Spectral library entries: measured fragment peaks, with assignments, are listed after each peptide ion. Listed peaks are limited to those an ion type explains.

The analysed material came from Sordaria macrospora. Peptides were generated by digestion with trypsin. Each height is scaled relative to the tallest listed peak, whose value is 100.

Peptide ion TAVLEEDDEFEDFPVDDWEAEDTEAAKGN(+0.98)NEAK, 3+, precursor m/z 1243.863
x=272.160 y=49 "b3"
x=312.154 y=5 "int. PVD"
x=342.201 y=4 "int. VLE"
x=360.102 y=4 "int. EDD"
x=372.175 y=4 "int. LEE"
x=385.244 y=10 "b4"
x=392.145 y=7 "int. DEF"
x=427.182 y=12 "int. PVDD"
x=461.235 y=32 "y4"
x=487.199 y=5 "int. LEED"
x=496.276 y=6 "b5-18"
x=514.287 y=7 "b5"
x=576.261 y=10 "y5"
x=613.257 y=4 "int. PVDDW"
x=633.283 y=31 "y6"
x=742.301 y=8 "int. PVDDWE"
x=758.348 y=4 "b7"
x=761.378 y=15 "y7"
x=832.414 y=15 "y8"
x=873.372 y=5 "b8"
x=903.456 y=16 "y9"
x=984.414 y=5 "b9-18"
x=1002.421 y=8 "b9"
x=1032.496 y=4 "y10"
x=1133.543 y=23 "y11"
x=1169.023 y=7 "y21^2"
x=1248.566 y=15 "y12"
x=1364.569 y=6 "y24^2"
x=1377.606 y=12 "y13"
x=1448.648 y=36 "y14"
x=1577.687 y=12 "y15"
x=1763.777 y=6 "y16"
x=1878.800 y=14 "y17"
x=1993.821 y=20 "y18"
x=2189.954 y=100 "y20"
x=2318.978 y=9 "y21-18"
x=2452.040 y=21 "y22"
x=2564.065 y=7 "y23-17"
x=2857.172 y=15 "y25"
x=3199.226 y=11 "y28-17"
Confidence: 0.95

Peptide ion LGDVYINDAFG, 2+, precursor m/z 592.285
x=86.097 y=13 "imm. L/I"
x=120.081 y=100 "imm. F"
x=136.075 y=4 "imm. Y"
x=171.113 y=2 "b2"
x=191.118 y=2 "int. AF-28"
x=219.113 y=2 "int. AF"
x=223.107 y=29 "y2"
x=228.135 y=2 "int. IN"
x=230.077 y=12 "int. ND"
x=235.143 y=2 "int. VY-28"
x=249.161 y=3 "int. YI-28"
x=263.138 y=5 "int. VY"
x=272.124 y=5 "int. GDV"
x=277.154 y=4 "int. YI"
x=286.139 y=14 "b3"
x=301.114 y=16 "int. NDA"
x=343.160 y=5 "int. IND"
x=357.214 y=8 "a4"
x=376.224 y=2 "int. VYI"
x=378.164 y=2 "int. DVY"
x=385.207 y=5 "b4"
x=391.195 y=1 "int. YIN"
x=414.196 y=4 "int. INDA"
x=435.187 y=4 "int. GDVY"
x=448.180 y=2 "int. NDAF"
x=506.224 y=5 "int. YIND"
x=530.255 y=1 "b5-18"
x=548.271 y=13 "b5"
x=633.362 y=2 "a6"
x=661.353 y=4 "b6"
x=872.410 y=1 "b8-18"
x=890.426 y=6 "b8"
x=961.459 y=1 "b9"
Confidence: 0.99

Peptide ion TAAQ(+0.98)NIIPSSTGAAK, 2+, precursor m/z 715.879
x=145.097 y=8 "a2"
x=173.092 y=16 "b2"
x=200.140 y=3 "y2-18"
x=201.087 y=5 "int. AQ(+0.98)"
x=218.149 y=1 "y2"
x=228.135 y=3 "int. NI"
x=244.094 y=3 "int. Q(+0.98)N"
x=244.129 y=9 "b3"
x=315.130 y=7 "int. AQ(+0.98)N"
x=341.217 y=2 "int. NII"
x=346.208 y=3 "y4"
x=355.160 y=2 "b4-18"
x=357.176 y=3 "int. Q(+0.98)NI"
x=373.172 y=5 "b4"
x=386.167 y=2 "int. AAQ(+0.98)N"
x=428.214 y=5 "int. AQ(+0.98)NI"
x=447.259 y=2 "y5"
x=469.203 y=4 "b5-18"
x=470.188 y=11 "b5-17"
x=487.215 y=5 "b5"
x=501.229 y=3 "int. PSSTGA"
x=534.287 y=3 "y6"
x=582.286 y=5 "b6-18"
x=583.274 y=9 "b6-17"
x=600.300 y=12 "b6"
x=621.324 y=4 "y7"
x=696.359 y=1 "b7-17"
x=700.369 y=5 "y8-18"
x=713.381 y=2 "b7"
x=718.374 y=100 "y8"
x=813.451 y=2 "y9-18"
x=831.458 y=54 "y9"
x=944.539 y=11 "y10"
x=1058.583 y=14 "y11"
Confidence: 0.99